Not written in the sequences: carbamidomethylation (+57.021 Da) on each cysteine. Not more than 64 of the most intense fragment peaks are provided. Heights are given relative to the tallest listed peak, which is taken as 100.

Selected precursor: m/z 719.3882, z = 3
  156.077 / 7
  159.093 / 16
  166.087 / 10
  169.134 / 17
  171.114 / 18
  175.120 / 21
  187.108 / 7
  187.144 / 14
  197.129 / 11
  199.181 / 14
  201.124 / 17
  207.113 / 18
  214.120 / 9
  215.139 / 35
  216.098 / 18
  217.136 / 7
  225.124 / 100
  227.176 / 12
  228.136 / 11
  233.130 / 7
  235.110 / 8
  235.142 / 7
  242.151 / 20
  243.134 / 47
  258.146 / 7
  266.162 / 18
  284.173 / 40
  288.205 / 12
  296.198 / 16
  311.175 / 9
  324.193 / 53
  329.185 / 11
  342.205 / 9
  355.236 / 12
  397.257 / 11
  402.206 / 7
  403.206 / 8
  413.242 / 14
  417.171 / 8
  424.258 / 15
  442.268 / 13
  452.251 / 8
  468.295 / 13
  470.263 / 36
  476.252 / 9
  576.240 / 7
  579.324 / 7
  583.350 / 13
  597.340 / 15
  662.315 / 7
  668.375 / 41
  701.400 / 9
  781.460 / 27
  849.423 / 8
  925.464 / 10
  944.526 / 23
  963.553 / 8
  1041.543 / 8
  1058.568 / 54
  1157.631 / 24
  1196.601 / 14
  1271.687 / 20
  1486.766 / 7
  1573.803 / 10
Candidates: {"[Acetyl]-ISVAGISSQNVNYIAEAIHK": "very likely, 90%"}
Mods: acetylation on the N-terminus | Formula: C95H154N26O31 | Theoretical neutral mass: 2155.1273 Da | Error: +7.2 ppm | Matched intensity: 70% | Cleavages seen: 16 of 19 | Source protein: Aspartate aminotransferase (732869, Q1HQC7) | Species: Bombyx mori | Precursor neutral mass: 2155.143 Da | Order not shown by the fragments: I1-S2, S8-Q9, H19-K20
Assignments: 171.114 [internal VA] | 187.108 [internal SV] | 201.124 [internal IS] | 214.120 [internal NV] | 215.139 [a2] | 216.098 [internal SQ] | 225.124 [b2-H2O] | 228.136 [internal VAG] | 242.151 [internal AGI] | 243.134 [b2] | 258.146 [internal SVA] | 266.162 [y2-H2O] | 284.173 [y2] | 324.193 [b3-H2O] | 329.185 [internal AGIS] | 342.205 [b3] | 397.257 [y3] | 413.242 [b4] | 442.268 [a5] | 452.251 [b5-H2O] | 468.295 [y4] | 470.263 [b5] | 579.324 [y10++] | 583.350 [b6] | 597.340 [y5] | 668.375 [y6] | 781.460 [y7] | 944.526 [y8] | 1041.543 [y9-NH3] | 1058.568 [y9] | 1157.631 [y10] | 1271.687 [y11] | 1486.766 [y13] | 1573.803 [y14]

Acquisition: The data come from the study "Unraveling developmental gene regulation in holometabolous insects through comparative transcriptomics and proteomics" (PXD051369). In terms of species, the sample is from Bombyx mori. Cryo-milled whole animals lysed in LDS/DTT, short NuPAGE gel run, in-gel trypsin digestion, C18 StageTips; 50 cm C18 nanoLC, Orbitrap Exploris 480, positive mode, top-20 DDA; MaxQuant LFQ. Sample details: material: whole animal; time: pupa, day 3 post-pupation; stage: pupa. The peptides come from proteins digested with trypsin. The fragmentation method was HCD, and the measurements were made on Orbitrap Exploris 480.